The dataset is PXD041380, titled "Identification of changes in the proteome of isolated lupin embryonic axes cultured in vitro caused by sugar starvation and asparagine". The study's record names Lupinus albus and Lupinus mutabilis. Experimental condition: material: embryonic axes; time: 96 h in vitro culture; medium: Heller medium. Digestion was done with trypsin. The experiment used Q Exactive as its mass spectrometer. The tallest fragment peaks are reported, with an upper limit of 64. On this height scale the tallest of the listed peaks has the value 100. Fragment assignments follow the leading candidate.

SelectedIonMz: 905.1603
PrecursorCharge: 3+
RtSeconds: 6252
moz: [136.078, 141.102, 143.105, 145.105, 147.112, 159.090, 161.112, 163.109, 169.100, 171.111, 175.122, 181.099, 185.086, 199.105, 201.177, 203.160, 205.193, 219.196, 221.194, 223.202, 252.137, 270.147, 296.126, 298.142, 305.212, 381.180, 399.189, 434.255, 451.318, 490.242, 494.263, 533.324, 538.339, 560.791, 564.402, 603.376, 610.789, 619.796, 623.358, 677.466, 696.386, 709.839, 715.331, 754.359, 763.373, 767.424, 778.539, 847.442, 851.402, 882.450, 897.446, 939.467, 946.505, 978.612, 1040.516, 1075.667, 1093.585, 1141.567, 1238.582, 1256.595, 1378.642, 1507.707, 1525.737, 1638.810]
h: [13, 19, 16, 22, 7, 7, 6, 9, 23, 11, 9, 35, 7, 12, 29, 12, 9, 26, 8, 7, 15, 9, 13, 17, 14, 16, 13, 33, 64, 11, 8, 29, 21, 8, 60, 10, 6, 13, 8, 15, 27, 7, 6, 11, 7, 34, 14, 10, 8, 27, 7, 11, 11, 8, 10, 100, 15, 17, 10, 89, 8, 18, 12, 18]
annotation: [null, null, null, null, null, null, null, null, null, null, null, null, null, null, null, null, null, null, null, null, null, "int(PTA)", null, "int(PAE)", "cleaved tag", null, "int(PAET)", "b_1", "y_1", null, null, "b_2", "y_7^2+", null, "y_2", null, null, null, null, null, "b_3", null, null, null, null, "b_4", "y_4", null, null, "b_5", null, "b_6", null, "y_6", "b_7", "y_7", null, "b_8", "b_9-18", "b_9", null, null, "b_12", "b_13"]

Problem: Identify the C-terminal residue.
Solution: K (lysine).

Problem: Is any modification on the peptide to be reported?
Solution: Yes, record an iTRAQ 8-plex tag on the N-terminus, deamidation on N5 and an iTRAQ 8-plex tag on K20.

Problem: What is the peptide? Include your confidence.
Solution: [+304.2054]-EVYAN[+0.9840]GTTDPTALPAETILK[+304.2054] (prob. 99%)

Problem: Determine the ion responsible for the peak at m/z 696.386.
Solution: m/z 696.386 is identified as b_3, representing the first 3 residues (EVY), charge 1+.

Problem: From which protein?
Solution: Putative hydrolase (Lalb_Chr21g0307731, A0A6A4NRT9, Lupinus albus), residues 372 to 391; number of other genes with the same peptide: 1.

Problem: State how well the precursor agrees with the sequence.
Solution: A theoretical m/z of 905.1634 puts the error at -3.4 ppm.